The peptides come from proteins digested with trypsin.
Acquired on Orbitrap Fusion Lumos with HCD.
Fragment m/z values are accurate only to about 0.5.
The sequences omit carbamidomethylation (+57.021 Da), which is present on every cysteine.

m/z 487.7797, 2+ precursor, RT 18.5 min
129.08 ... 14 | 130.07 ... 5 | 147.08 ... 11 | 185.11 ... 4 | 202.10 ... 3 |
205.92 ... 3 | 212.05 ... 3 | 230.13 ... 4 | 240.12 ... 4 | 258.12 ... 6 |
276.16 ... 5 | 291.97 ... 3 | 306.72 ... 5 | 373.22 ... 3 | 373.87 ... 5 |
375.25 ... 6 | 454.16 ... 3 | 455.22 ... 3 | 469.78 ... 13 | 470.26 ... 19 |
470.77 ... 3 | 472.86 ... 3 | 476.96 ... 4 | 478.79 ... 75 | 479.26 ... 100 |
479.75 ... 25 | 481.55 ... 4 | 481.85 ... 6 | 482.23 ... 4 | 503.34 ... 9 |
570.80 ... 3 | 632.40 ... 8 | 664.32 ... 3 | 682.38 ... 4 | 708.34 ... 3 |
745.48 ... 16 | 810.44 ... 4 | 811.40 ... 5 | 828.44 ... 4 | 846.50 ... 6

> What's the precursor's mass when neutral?
973.545 Da, found by subtracting 1.00728 from the m/z and multiplying the difference by 2.

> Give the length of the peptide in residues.
Its length is 8 residues.

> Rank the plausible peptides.
QTLEKVEK (99%)

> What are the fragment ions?
y1-H2O 129.08 | y1 147.08 | a2 202.10 | b2-H2O 212.05 | b2 230.13 | y2-H2O 258.12 | y2 276.16 | y6 2+ 373.22 | y3 375.25 | b4-H2O 454.16 | b4-NH3 455.22 | prec-H2O 2+ 479.26 | y4 503.34 | y5 632.40 | b6-NH3 682.38 | y6 745.48 | b7-H2O 810.44 | b7-NH3 811.40 | b7 828.44 | y7 846.50